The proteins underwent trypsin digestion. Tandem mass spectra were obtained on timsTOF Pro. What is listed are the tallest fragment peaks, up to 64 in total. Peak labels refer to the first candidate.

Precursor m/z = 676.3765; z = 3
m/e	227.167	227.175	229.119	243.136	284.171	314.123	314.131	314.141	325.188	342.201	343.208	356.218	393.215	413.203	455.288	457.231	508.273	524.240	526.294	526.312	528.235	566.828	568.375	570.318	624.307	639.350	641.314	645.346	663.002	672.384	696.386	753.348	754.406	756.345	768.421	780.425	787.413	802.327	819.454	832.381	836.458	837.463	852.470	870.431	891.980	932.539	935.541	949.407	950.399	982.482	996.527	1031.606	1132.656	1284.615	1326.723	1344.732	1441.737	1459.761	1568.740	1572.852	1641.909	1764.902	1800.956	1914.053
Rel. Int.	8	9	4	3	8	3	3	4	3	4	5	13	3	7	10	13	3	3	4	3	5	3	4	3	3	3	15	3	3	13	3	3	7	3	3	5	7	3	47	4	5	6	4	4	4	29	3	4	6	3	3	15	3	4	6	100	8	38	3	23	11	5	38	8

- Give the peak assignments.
  - y2, 284.171
- y5, 672.384
- y6, 819.454
- y7, 932.539
- y8, 1031.606
- y9, 1132.656
- y9^2+, 566.828
- y11, 1344.732
- y12, 1459.761
- y13, 1572.852
- y14^2+, 836.458
- y15, 1800.956
- y16, 1914.053
- b2, 227.175
- b3, 356.218
- b4, 455.288
- b5, 568.375
- b9, 996.527
- y11-H2O, 1326.723
- y12-H2O, 1441.737
- y15-H2O^2+, 891.980
- internal EV, 229.119
- internal IE, 243.136
- internal IEV, 342.201
- internal PDTV, 413.203
- internal EVLD, 457.231

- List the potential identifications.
  * IIEVLDPDTVIFFQLHK - secure

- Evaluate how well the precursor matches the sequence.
  The mass error is -3.1 ppm, as the calculated m/z is 676.3786.